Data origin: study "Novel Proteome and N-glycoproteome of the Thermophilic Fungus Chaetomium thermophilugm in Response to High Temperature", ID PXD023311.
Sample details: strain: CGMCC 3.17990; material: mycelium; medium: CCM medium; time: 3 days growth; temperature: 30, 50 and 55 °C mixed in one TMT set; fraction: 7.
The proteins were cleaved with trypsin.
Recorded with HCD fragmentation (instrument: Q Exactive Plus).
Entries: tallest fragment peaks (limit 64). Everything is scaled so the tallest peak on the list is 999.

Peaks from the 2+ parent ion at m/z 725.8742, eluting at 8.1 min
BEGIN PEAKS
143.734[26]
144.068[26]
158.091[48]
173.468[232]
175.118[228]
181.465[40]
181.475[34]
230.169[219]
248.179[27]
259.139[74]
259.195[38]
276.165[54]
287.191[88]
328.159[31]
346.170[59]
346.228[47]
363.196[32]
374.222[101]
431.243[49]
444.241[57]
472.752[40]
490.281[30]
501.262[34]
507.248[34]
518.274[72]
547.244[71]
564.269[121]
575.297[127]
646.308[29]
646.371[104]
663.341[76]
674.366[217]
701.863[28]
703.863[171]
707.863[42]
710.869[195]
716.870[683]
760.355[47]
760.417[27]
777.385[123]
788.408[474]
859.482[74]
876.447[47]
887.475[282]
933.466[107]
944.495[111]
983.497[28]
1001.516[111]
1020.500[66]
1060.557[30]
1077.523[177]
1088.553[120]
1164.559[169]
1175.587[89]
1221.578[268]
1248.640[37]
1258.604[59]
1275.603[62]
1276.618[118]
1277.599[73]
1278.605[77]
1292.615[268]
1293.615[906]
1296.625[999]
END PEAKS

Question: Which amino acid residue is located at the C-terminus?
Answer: R = arginine.

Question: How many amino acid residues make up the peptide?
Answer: 14 residues long.

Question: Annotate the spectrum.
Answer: 716.87 is precursor-H2O²⁺; 788.41 is b7; 887.48 is b8; 175.12 is y1; 230.17 is whole tag; 674.37 is b6; 1077.52 is y12; 1164.56 is y13; 575.30 is b5; 777.39 is y8; 564.27 is y6; 1088.55 is b11; 1276.62 is b13; 1001.52 is b10; 944.50 is b9; 933.47 is y10; 646.37 is a6; 374.22 is b2; 1175.59 is b12; 287.19 is b1; 663.34 is y7; 859.48 is a8; 259.14 is y2-NH3; 518.27 is b4; 547.24 is y6-NH3; 1020.50 is y11; 1258.60 is b13-H2O; 346.17 is y3-NH3; 276.17 is y2; 431.24 is b3; 158.09 is y1-NH3; 760.36 is y8-NH3; 876.45 is y9; 346.23 is a2; 259.20 is a1; 1248.64 is a13; 507.25 is y5; 363.20 is y3; 328.16 is internal NVGG; 1060.56 is a11; 490.28 is a4; 646.31 is y7-NH3; 983.50 is b10-H2O; 760.42 is a7

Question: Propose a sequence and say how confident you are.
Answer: (+229.16)-GSGSGVNVGGSSTR (prob. 0.99)

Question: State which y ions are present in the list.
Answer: y1, y2, y3, y5, y6, y7, y8, y9, y10, y11, y12 and y13.

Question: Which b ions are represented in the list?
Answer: b1, b2, b3, b4, b5, b6, b7, b8, b9, b10, b11, b12 and b13.